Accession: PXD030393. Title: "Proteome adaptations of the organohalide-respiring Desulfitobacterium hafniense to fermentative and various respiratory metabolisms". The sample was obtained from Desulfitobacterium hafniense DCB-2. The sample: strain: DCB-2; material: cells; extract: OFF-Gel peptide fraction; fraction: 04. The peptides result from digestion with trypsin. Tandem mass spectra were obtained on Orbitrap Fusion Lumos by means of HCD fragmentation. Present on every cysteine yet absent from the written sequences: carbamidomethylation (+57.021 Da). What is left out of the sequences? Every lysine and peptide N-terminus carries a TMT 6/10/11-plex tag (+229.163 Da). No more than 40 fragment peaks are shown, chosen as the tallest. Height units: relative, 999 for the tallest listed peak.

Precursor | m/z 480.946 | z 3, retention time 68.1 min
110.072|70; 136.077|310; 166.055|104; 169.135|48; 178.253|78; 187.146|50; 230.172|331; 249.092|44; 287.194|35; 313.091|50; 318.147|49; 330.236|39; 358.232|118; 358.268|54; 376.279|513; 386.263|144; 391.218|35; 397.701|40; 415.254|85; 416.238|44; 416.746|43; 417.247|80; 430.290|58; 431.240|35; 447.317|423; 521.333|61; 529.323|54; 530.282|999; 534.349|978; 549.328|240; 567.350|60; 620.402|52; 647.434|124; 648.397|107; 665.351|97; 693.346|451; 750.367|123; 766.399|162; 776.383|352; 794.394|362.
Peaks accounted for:
376.279,y1
447.317,y2
534.349,y3
647.434,y4
358.232,b1
415.254,b2
530.282,b3
693.346,b4
794.394,b5
358.268,y1-18
430.290,y2-17
776.383,b5-18
330.236,a1
665.351,a4
766.399,a5
136.077,imm Y
230.172,cleaved tag
Top candidate: QGDYTISAK - 0.99
Chemical formula: C58[13C]8H107N13[15N]2O20
Calculated mass: 1439.8026 Da
Bonds covered: 8 of 8
Species: Desulfitobacterium hafniense
Order not fixed by the main ion series: none